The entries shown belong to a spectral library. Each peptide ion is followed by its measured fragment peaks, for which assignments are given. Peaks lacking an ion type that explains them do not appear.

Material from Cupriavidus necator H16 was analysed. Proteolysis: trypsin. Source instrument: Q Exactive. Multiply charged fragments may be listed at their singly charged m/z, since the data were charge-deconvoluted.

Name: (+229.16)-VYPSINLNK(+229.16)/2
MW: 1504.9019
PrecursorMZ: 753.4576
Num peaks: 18
136.077 9 immonium Y
230.172 100 intact tag
301.246 25 a1
329.241 41 b1
376.278 29 y1
412.223 3 internal PSIN
464.311 9 a2
490.321 10 y2
492.305 25 b2
603.407 7 y3
676.389 3 b4
717.450 10 y4
830.533 4 y5
903.517 5 b6
917.569 4 y6
1014.618 27 y7
1177.682 14 y8
1505.919 63 parent
Estimated probability: 99%

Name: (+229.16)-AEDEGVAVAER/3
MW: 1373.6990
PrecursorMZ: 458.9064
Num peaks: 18
102.056 12 immonium E
112.088 6 immonium R-NH3
158.093 9 y1-NH3
175.120 39 y1
230.171 100 intact tag
273.213 7 a1
287.136 4 y2-NH3
301.209 14 b1
358.173 7 y3-NH3
375.200 26 y3
430.251 8 b2
474.269 19 y4
545.276 23 b3
545.308 33 y5
674.320 15 b4
731.342 54 b5
802.417 7 a6
830.410 5 b6
Estimated probability: 99%

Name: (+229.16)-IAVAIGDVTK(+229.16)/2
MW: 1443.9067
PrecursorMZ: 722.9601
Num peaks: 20
230.171 64 intact tag
315.261 15 a1
343.256 20 b1
376.277 27 y1
414.293 23 b2
477.325 9 y2
485.367 4 a3
513.361 17 b3
576.393 14 y3
584.398 18 b4
697.482 8 b5
748.441 14 y5
861.526 6 y6
869.531 10 b7
932.563 11 y7
968.599 2 b8
1031.631 5 y8
1069.645 3 b9
1102.669 11 y9
1444.915 100 parent
Estimated probability: 99%

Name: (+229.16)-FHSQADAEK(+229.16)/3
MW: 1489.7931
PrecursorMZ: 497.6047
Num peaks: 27
101.072 28 immonium Q
102.056 7 immonium E
110.072 42 immonium H
120.082 13 immonium F
159.077 8 internal AD-CO
187.072 6 internal AD
216.099 12 internal SQ
230.172 97 intact tag
349.246 16 a1
376.277 71 y1
377.241 55 b1
449.227 6 b6-H2O^2+
486.304 15 a2
505.320 40 y2
514.300 100 b2
573.338 21 a3
576.357 48 y3
583.322 48 b3-H2O
601.331 43 b3
691.385 35 y4
701.397 19 a4
711.382 38 b4-H2O
729.392 28 b4
762.421 25 y5
800.430 9 b5
898.432 10 b6-NH3
915.455 24 b6
Estimated probability: 99%

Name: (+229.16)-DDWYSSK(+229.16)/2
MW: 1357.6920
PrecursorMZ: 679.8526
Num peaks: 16
136.077 9 immonium Y
230.172 53 intact tag
345.199 10 b1
376.278 20 y1
460.226 37 b2
463.310 8 y2
550.342 12 y3
646.306 11 b3
713.406 8 y4
781.374 5 a4
809.371 9 b4
896.405 8 b5
899.486 10 y5
997.479 6 y6-NH3
1014.511 5 y6
1358.704 100 parent
Estimated probability: 99%

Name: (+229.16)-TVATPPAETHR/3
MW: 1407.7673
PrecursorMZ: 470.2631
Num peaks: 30
102.056 7 immonium E
110.072 27 immonium H
112.088 7 immonium R-NH3
141.103 8 internal PA-CO
158.093 11 y1-NH3
169.098 8 internal PA
173.093 6 internal AT
175.120 48 y1
201.088 5 internal AE
230.171 47 intact tag
231.099 5 internal ET
239.115 4 internal TH
295.154 6 y2-NH3
303.225 7 a1
312.180 7 y2
331.219 22 b1
396.201 4 y3-NH3
402.293 8 a2
413.227 16 y3
430.288 41 b2
473.331 9 a3
501.325 67 b3
542.270 10 y4
574.378 11 a4
584.362 28 b4-H2O
602.373 42 b4
613.307 24 y5
693.332 6 y6-NH3
710.360 100 y6
807.413 34 y7
Estimated probability: 99%